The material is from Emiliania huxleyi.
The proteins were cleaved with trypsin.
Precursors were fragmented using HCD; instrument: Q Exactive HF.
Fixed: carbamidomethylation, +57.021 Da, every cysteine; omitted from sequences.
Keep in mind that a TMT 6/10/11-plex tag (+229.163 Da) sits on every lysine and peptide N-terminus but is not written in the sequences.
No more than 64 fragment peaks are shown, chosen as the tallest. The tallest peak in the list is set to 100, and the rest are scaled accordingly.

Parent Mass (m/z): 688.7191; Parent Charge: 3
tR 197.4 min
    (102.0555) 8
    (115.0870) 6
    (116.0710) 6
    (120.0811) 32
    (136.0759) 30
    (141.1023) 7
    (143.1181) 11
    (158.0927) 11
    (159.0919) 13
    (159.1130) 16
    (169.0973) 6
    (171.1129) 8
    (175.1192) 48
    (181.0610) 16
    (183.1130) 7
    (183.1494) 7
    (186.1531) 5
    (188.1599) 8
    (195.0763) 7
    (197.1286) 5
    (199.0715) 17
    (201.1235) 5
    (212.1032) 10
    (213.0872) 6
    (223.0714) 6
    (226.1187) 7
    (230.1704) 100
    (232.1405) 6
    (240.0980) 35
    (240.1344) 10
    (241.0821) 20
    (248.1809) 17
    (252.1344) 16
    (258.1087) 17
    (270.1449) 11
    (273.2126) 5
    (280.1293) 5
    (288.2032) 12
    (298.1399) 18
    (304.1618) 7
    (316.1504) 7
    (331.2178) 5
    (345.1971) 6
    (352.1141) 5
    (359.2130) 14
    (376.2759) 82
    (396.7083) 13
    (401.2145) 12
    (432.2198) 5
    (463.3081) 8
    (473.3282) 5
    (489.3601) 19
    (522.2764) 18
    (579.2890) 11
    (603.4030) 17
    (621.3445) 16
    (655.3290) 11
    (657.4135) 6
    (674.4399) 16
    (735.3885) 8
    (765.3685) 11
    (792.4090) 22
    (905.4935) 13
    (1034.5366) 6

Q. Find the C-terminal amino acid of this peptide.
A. K, that is, lysine.

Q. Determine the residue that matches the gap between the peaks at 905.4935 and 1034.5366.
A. The gap amounts to 129.0431; the matching residue is glutamate (E) at residue mass 129.0426.

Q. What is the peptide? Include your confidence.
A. EYVNGLEQEVANLK 0.99

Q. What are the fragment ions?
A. 230.1704 cleaved tag; 376.2759 y1; 136.0759 immonium Y; 792.4090 b5; 489.3601 y2; 522.2764 b2; 603.4030 y3; 674.4399 y4; 621.3445 b3; 359.2130 b1; 905.4935 b6; 735.3885 b4; 102.0555 immonium E; 657.4135 y4-17; 1034.5366 b7; 331.2178 a1

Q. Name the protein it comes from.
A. BZIP domain-containing protein (EHUX00137_LOCUS45228, A0A7S3TXU4), residues 138 to 151 (not unique: other genes encoding it, 1).

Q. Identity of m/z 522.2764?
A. It is b2 at m/z 522.2764: the first 2 residues (EY), charge 1+.

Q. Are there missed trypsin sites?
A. None.